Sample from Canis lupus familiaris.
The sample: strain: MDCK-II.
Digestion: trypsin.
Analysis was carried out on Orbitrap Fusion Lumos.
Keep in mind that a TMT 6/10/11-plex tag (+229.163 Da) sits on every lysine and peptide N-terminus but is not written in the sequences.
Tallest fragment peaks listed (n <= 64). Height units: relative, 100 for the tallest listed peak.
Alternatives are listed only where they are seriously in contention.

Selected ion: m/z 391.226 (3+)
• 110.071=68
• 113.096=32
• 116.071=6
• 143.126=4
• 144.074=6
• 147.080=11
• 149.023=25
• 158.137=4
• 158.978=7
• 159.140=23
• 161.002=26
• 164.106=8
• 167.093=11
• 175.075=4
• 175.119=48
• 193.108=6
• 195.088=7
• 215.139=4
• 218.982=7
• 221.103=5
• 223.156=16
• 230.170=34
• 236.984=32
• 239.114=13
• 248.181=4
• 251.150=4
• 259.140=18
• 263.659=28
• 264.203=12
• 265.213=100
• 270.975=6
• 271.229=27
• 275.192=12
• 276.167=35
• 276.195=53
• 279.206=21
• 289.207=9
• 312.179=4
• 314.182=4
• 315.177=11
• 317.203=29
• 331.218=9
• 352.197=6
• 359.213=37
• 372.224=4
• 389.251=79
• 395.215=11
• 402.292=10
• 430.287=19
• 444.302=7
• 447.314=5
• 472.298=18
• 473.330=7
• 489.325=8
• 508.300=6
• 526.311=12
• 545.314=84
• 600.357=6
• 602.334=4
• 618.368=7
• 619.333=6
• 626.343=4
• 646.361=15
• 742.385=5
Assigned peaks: 175.12 y1 +R; 276.17 y2 +T; 389.25 y3 +I; 526.31 y4 +H; 263.66 y4++; 314.18 y5++ +T; 742.39 y6 +D; 317.20 b1 +S; 430.29 b2 +L; 545.31 b3 +D; 646.36 b4 +T; 259.14 y2-NH3; 372.22 y3-NH3; 508.30 y4-H2O; 289.21 a1; 402.29 a2; 618.37 a4; 215.14 internal-IT; 221.10 internal-TH-H2O; 223.16 internal-HI-CO; 239.11 internal-TH; 251.15 internal-HI; 352.20 internal-THI; 110.07 imm H; 230.17 tag ion
Best hit: SLDTHITR, probability 99%
Modified residues: only the fixed ones | Elemental formula: C47[13C]4H87N14[15N]O16 | Residues whose order the peaks leave open: none